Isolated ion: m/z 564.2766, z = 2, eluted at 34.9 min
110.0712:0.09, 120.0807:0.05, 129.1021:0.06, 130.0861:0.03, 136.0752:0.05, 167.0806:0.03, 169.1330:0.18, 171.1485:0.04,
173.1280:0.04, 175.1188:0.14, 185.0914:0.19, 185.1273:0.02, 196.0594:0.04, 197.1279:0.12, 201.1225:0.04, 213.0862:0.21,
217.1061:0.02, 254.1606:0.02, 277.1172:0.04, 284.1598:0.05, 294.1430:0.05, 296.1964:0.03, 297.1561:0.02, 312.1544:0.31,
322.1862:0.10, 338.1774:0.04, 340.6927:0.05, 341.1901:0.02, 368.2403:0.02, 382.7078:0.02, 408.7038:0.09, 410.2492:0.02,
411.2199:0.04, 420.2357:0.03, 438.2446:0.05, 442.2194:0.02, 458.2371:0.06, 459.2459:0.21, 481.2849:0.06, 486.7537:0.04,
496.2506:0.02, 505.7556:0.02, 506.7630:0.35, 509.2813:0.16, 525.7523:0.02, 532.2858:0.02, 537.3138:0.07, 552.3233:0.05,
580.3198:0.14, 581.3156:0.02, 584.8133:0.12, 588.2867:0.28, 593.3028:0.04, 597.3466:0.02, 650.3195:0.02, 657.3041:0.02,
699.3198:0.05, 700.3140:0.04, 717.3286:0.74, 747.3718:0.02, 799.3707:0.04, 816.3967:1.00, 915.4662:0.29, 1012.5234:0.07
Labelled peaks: y1 (175.1188), y2 (322.1862), y3 (459.2459), y4 (588.2867), y5 (717.3286), y6 (816.3967), y6²⁺ (408.7038), y7 (915.4662), y7²⁺ (458.2371), y8 (1012.5234), y8²⁺ (506.7630), b2 (213.0862), b3 (312.1544), b4 (411.2199), y3-NH3 (442.2194), y5-H2O (699.3198), y6-NH3 (799.3707), b3-H2O (294.1430), a2 (185.0914), a3 (284.1598), internal-PV-CO (169.1330), internal-PV (197.1279), internal-PVV (296.1964), imm. H (110.0712), imm. F (120.0807)
Call: DPVVEEHFR (very high)
Theoretical neutral mass: 1126.5407 Da
Share of listed intensity explained: 76%
Backbone bonds with an ion: 8 of 8
Protein: Transcription cofactor vestigial-like protein 4 (VGLL4, Q14135)
Residues: 206-214
Protein's organism: Homo sapiens
Order not fixed by the main ion series: none

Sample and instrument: Organism of origin: Homo sapiens. Fragmentation | HCD.